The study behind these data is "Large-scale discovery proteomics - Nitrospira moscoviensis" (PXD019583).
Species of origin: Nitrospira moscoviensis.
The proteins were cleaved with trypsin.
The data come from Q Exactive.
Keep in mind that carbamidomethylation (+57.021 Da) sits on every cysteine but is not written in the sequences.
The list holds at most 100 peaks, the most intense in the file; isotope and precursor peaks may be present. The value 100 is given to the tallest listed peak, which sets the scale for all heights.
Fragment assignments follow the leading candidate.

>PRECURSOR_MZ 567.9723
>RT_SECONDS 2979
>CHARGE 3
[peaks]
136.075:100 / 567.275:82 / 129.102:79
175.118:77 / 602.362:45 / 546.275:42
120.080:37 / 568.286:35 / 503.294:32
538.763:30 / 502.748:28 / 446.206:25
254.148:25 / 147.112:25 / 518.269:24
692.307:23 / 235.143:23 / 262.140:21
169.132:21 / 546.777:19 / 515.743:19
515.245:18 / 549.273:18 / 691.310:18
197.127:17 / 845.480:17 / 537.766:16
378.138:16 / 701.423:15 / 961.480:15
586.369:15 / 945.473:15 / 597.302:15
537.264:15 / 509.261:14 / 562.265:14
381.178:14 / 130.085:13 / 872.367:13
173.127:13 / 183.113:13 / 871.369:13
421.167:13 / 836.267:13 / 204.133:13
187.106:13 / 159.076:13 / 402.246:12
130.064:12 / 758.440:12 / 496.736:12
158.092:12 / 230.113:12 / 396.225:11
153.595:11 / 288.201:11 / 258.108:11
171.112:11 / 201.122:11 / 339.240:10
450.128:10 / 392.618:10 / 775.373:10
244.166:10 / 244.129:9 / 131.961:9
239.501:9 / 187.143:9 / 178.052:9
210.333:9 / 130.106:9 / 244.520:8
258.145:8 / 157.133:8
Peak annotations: 175.118: y1 +R, 402.246: y3 +VQ, 503.294: y4 +T, 602.362: y5 +V, 701.423: y6 +V, 758.440: y7 +G, 845.480: y8 +S, 201.122: b2 +LS, 158.092: y1-17, 183.113: b2-18, 254.148: b3-18, 173.127: a2, 244.166: a3, 230.113: SAA internal, 244.129: SGV internal, 258.145: SVA internal
Proposed sequence: LSAAQESVASGVVTVQR
Assignment confidence: confident
Molecular formula: C71H124N22O26
Calculated monoisotopic mass: 1700.9057 Da
Share of listed intensity explained: 22%
Backbone bonds with an ion: 8 of 16
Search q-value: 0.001
From protein: Uncharacterized protein (NITMOv2_2498, A0A0K2GD89)
Species: Nitrospira moscoviensis
Neutral mass: 1700.895 Da
Order not fixed by the main ion series: L1-S2, A3-A9, V15-Q16